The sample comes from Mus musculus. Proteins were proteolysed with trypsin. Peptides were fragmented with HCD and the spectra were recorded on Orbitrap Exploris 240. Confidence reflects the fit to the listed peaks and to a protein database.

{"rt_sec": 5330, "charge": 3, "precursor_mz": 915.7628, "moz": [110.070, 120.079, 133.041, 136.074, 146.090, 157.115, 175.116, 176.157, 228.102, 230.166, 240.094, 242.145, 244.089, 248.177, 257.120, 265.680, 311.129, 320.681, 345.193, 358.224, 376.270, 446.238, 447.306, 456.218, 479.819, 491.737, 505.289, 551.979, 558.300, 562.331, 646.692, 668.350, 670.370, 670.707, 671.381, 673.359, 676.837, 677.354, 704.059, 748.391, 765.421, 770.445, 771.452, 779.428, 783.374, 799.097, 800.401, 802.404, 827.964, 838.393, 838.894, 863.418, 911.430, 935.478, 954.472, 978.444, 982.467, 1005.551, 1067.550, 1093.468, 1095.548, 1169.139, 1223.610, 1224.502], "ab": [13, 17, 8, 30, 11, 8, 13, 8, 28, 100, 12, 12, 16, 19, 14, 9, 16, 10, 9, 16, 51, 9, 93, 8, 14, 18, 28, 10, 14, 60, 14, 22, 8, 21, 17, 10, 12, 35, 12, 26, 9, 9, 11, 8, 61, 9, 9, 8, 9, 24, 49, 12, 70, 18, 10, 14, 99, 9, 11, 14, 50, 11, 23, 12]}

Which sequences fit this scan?
[TMT6plex]-QFYDQALQQAVMDDDAN[Deamidated]N[Deamidated]AK[TMT6plex]
Match confidence: 0.99
Not ruled out: nothing close

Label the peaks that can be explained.
230.166 -> whole tag | 982.467 -> b6 | 447.306 -> y2 | 911.430 -> b5 | 783.374 -> b4 | 562.331 -> y3 | 376.270 -> y1 | 1095.548 -> b7 | 677.354 -> y4 | 136.074 -> imm Y | 505.289 -> b2 | 748.391 -> y5 | 1223.610 -> b8 | 668.350 -> b3 | 120.079 -> imm F | 244.089 -> internal DQ | 358.224 -> b1 | 978.444 -> y7 | 1093.468 -> y8 | 257.120 -> internal QQ | 242.145 -> internal LQ | 863.418 -> y6 | 1224.502 -> y9 | 1067.550 -> a7 | 954.472 -> a6

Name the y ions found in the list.
y1, y2, y3, y4, y5, y6, y7, y8 and y9.

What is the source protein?
CD81 antigen (Cd81, P35762), residues 125 to 144.